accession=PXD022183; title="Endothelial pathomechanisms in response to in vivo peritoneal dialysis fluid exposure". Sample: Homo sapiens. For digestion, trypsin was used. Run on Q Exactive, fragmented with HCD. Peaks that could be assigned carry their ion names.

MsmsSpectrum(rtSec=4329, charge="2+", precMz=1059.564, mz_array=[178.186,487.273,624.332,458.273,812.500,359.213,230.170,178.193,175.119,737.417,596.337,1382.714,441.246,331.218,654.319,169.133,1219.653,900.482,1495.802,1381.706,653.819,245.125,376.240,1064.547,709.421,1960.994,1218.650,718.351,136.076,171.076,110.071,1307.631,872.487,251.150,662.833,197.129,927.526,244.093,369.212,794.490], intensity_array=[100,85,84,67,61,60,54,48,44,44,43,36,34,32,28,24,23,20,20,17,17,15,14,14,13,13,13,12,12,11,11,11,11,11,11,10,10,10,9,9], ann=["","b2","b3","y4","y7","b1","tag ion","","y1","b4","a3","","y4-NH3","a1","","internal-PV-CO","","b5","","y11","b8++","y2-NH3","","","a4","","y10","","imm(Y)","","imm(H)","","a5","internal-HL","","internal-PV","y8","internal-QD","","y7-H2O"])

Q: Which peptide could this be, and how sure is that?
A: [TMT6plex]-EQHLYYQDQLLPVSR - very strong, 99%

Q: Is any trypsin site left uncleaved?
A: Missed sites: 0.

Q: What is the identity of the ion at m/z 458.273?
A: The peak at m/z 458.273 comes from y4, that is, the last 4 residues (PVSR), charge 1+.

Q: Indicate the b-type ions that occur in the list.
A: b1, b2, b3, b4, b5 and b8.

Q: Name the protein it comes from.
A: Tryptase beta-2 (TPSB2, P20231), residues 92 to 106; it is shared, with other genes numbering 2.